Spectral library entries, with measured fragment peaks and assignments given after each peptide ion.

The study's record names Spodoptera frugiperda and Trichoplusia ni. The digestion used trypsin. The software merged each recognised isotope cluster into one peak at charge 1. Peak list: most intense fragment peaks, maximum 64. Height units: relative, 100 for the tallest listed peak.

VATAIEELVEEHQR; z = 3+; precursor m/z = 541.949
120.081  3
136.076  17
143.118  20 = a(2)
145.098  7 = int. AT-28
155.081  2 = int. AT-18
157.134  5 = int. AI-28
171.113  17 = b(2)
173.092  11 = int. AT
175.119  7 = y(1)
185.129  2 = int. AI
215.139  5 = int. IE-28
219.113  32
226.119  7
243.134  7 = int. IE
251.122  5
254.150  4 = b(3)-18
259.093  6 = int. EE
267.116  39
272.160  3 = b(3)
286.178  4 = int. TAI
295.111  9
297.193  2
303.178  8 = y(2)
325.190  3 = b(4)-18
329.221  3
372.177  12 = int. IEE
401.287  5
415.220  3 = int. TAIE
440.237  13 = y(3)
443.211  3 = int. AIEE
450.754  2
451.253  3
535.944  2 = precursor-18^3
544.262  4
569.279  18 = y(4)
571.393  22
597.291  2
680.322  3
686.422  18
696.359  3 = b(7)-18
698.323  50 = y(5)
710.376  3
787.469  100
797.390  54 = y(6)
803.445  6
809.441  5 = b(8)-18
900.492  2
901.514  3
910.476  37 = y(7)
918.511  8
919.514  12
1021.507  9 = y(8)-18
1039.519  41 = y(8)
1063.562  5
1150.551  18 = y(9)-18
1168.561  71 = y(9)
1281.649  36 = y(10)
1352.686  18 = y(11)
1435.722  3 = y(12)-18
1453.731  24 = y(12)
1463.722  4
1506.747  7 = y(13)-18
1506.764  9
1524.772  10 = y(13)
Estimated probability: 99%

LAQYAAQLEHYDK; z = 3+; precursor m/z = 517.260
129.103  6 = y(1)-18
130.087  6 = y(1)-17
136.076  19 = imm. Y
142.123  6
147.113  11 = y(1)
157.134  50 = a(2)
183.077  11
185.129  29 = b(2)
187.144  16
197.129  15
200.103  32 = int. AQ
207.113  15 = int. YA-28
215.139  11
235.108  14 = int. YA
243.110  5
247.108  18
262.140  14 = y(2)
264.135  17 = int. QY-28
268.166  13
271.141  5 = int. AAQ
286.177  5
292.130  7 = int. QY
313.188  12 = b(3)
318.145  7
346.140  19
363.167  15 = int. AQY
417.178  12
421.258  6
425.204  22 = y(3)
434.209  6
457.724  6 = y(7)-18^2
544.255  10 = y(4)-18
550.300  9
562.262  30 = y(4)
563.284  48 = b(10)^2
601.262  6
634.323  28
658.296  6
663.384  15
673.296  7 = y(5)-18
691.305  34 = y(5)
717.318  6
747.408  20
786.372  11 = y(6)-18
792.426  22
804.389  58 = y(6)
813.390  10
818.445  53
857.383  5
914.439  6 = y(7)-18
915.426  41 = y(7)-17
919.492  29
932.449  37 = y(7)
968.450  11
1003.487  100 = y(8)
1057.499  8 = y(9)-17
1074.523  95 = y(9)
1091.480  6
1219.553  6
1237.586  79 = y(10)
1347.628  99 = y(11)-18
1365.647  6 = y(11)
1401.641  8
1436.681  13 = y(12)
Estimated probability: 99%

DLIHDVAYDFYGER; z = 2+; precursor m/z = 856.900
123.923  3
178.209  27
201.125  6 = a(2)
229.118  19 = b(2)
253.095  20 = int. HD
366.177  8 = int. IHD
423.202  8 = int. HDVA
430.214  7
485.359  6
594.290  11 = b(5)
671.314  28 = y(5)
848.385  7 = precursor-17^2
949.391  11 = y(7)
1020.447  57 = y(8)
1119.510  57 = y(9)
1227.551  8
1234.543  83 = y(10)
1371.596  100 = y(11)
1712.799  19 = precursor
Estimated probability: 99%

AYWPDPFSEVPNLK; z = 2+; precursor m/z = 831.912
120.081  3 = imm. F
122.925  2
129.102  5 = y(1)-18
130.065  2
132.081  2
136.075  5 = imm. Y
146.474  2
147.113  2 = y(1)
157.097  12
159.092  100 = imm. W
170.060  5
175.119  3
178.211  10
185.093  3 = int. PD-28
186.151  2
187.086  2
207.114  16 = a(2)
212.103  5 = int. PN
213.087  10 = int. PD
217.134  3
235.110  3 = b(2)
239.095  3
239.119  2
240.017  2
243.133  3
245.127  3
270.182  22
299.061  3
325.186  3 = int. PNL
332.163  2 = int. PFS
355.070  25
399.165  3 = int. WPD
415.036  3
461.207  3 = int. PFSE
471.293  67 = y(4)
560.273  8 = int. PFSEV
570.365  10 = y(5)
573.300  3 = y(10)^2
591.340  3
641.833  19
655.266  3
673.284  4 = int. PDPFSE
675.293  3
699.400  4 = y(6)
715.359  4
744.358  4
754.349  4
772.354  8
786.440  15 = y(7)
933.511  4 = y(8)
1030.554  64 = y(9)
1030.563  13
1145.572  11 = y(10)
1242.637  36 = y(11)
1282.652  56
1664.865  12
Estimated probability: 99%

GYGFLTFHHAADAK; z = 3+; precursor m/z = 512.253
120.081  14 = imm. F
129.103  12 = y(1)-18
130.065  4
130.087  7 = y(1)-17
136.076  57 = imm. Y
144.066  4
147.113  16 = y(1)
147.396  4
173.129  11
175.119  5
177.102  15 = int. GF-28
189.087  7
193.097  100 = a(2)
200.139  3 = y(2)-18
201.123  5 = y(2)-17
205.097  9 = int. GF
217.082  4
218.150  39 = y(2)
221.092  20 = b(2)
233.166  4
260.124  4
260.198  8
278.114  9 = b(3)
318.181  5 = int. GFL
375.192  5 = y(7)^2
386.183  4 = int. TFH
395.171  5 = int. HAAD
397.189  4
404.216  4 = y(4)
419.230  4 = int. GFLT
475.252  11 = y(5)
532.227  6
548.278  6
594.292  5 = y(6)-18
603.401  7
612.309  28 = y(6)
629.321  5 = y(11)^2
679.302  8
704.448  6
705.454  6
749.368  23 = y(7)
759.432  5
776.374  6
776.380  5
780.346  14
804.500  4
805.496  5
806.499  13
823.421  10
824.436  4
840.427  5
893.431  12
896.441  24 = y(8)
911.462  5
986.555  6
997.488  46 = y(9)
1005.510  6
1022.544  69
1097.515  27
1097.536  6
1110.573  30 = y(10)
1282.569  4
1296.657  7 = y(12)-18
1314.659  52 = y(12)
Estimated probability: 99%

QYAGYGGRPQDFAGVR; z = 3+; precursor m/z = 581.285
120.081  2 = imm. F
133.042  2
136.076  12 = imm. Y
144.171  2
169.135  1
175.119  3 = y(1)
178.065  3
178.211  3
185.308  2
193.097  3
197.128  2
200.140  2
219.113  2 = int. FA
240.097  2
243.049  2
246.124  11
247.107  12
251.121  4
264.134  9 = a(2)
272.070  2
274.119  3 = b(2)-18
289.098  7
346.142  9 = b(3)-17
357.069  4
359.073  2
402.182  2 = b(4)-18
445.229  2 = y(8)^2
505.327  2
511.751  2
549.318  8 = y(5)
558.302  3
563.270  2
575.284  24 = precursor-18^3
578.200  2
596.312  3
687.347  8
717.360  2
759.364  8
872.450  12
883.463  26
889.453  12 = y(8)
902.417  3
910.583  11
949.552  2
1159.599  64 = y(11)
1261.544  2
1322.665  25 = y(12)
1379.686  67 = y(13)
1450.722  100 = y(14)
1613.789  11 = y(15)
Estimated probability: 99%